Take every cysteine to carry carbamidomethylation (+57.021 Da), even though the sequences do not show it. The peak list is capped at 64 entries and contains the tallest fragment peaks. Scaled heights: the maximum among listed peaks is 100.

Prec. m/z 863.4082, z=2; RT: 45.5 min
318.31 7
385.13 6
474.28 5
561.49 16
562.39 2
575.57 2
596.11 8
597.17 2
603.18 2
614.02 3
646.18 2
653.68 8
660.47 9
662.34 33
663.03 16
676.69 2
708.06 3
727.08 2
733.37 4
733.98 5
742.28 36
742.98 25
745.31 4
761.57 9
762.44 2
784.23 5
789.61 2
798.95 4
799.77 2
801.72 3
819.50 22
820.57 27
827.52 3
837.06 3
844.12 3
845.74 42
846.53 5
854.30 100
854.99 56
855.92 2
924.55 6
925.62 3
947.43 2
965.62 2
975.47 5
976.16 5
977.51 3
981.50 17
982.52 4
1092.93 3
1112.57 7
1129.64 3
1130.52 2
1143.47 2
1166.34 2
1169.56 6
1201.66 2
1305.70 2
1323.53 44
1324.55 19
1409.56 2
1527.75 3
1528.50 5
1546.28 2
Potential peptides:
* EICPGGMGYTVSGVHR[Label:13C(6)] (confidence 0.99)
Modifications: a heavy SILAC label on R16; Formula: C66[13C]6H114N22O23S2; Calculated mass: 1724.8070 Da; Precursor mass error: -3.0 ppm; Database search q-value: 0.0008
Fragment matches:
318.31 7 y2
385.13 6 b3-H2O
474.28 5 y4
561.49 16 y5
562.39 2 y5 iso1
575.57 2 ?
596.11 8 ?
597.17 2 ?
603.18 2 ?
614.02 3 ?
646.18 2 ?
653.68 8 ?
660.47 9 y6
662.34 33 y13(2+)
663.03 16 ?
676.69 2 ?
708.06 3 ?
727.08 2 ?
733.37 4 ?
733.98 5 ?
742.28 36 y14(2+)
742.98 25 ?
745.31 4 b7
761.57 9 y7
762.44 2 y7 iso1
784.23 5 b8-H2O
789.61 2 ?
798.95 4 y15(2+)
799.77 2 ?
801.72 3 ?
819.50 22 ?
820.57 27 ?
827.52 3 ?
837.06 3 ?
844.12 3 ?
845.74 42 ?
846.53 5 ?
854.30 100 precursor-H2O(2+)
854.99 56 ?
855.92 2 ?
924.55 6 y8
925.62 3 y8 iso1
947.43 2 b9-H2O
965.62 2 b9
975.47 5 ?
976.16 5 ?
977.51 3 ?
981.50 17 y9
982.52 4 y9 iso1
1092.93 3 ?
1112.57 7 y10
1129.64 3 ?
1130.52 2 ?
1143.47 2 ?
1166.34 2 ?
1169.56 6 y11
1201.66 2 ?
1305.70 2 y13-H2O
1323.53 44 y13
1324.55 19 y13 iso1
1409.56 2 ?
1527.75 3 b15-H2O
1528.50 5 ?
1546.28 2 ?

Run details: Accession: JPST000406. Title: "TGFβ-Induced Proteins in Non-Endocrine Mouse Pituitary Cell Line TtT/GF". Organism: Mus musculus. The proteins were cleaved with trypsin. Tandem mass spectra were obtained on LTQ Orbitrap. Fragment m/z values are accurate only to about 0.5.